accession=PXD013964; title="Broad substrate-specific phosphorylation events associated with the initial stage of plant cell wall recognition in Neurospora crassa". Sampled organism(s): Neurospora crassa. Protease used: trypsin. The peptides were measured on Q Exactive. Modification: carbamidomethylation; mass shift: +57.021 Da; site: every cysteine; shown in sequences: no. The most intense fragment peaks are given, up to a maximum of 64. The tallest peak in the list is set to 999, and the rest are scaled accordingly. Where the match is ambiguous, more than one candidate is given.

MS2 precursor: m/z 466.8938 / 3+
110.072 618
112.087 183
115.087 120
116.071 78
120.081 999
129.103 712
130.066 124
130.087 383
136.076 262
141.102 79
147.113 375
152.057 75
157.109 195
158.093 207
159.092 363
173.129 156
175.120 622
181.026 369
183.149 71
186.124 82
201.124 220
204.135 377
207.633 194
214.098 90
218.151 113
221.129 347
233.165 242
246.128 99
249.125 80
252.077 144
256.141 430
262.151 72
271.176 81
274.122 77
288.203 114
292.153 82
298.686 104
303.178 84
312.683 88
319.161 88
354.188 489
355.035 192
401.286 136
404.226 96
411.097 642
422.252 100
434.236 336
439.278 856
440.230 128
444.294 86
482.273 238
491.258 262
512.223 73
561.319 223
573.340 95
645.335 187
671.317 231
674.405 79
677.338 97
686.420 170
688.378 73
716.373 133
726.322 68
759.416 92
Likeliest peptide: RRES(+79.97)IWSTAGR, almost certain, 99%
Calculated mass: 1397.6565 Da | Cleavages seen: 6 of 10 | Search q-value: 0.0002 | Protein's organism: Neurospora crassa | Measured neutral mass: 1397.660 Da | Residues whose order the peaks leave open: E3-I5, A9-G10
Peak annotations: {"112.087": "Imm-R-NH3", "157.109": "b2++", "158.093": "y1-NH3+", "159.092": "Imm-W", "175.120": "y1+", "256.141": "b4-H3PO4++", "303.178": "y3+", "312.683": "b5-H3PO4++", "404.226": "y4+", "434.236": "p-H3PO4+++", "491.258": "y5+", "677.338": "y6+"}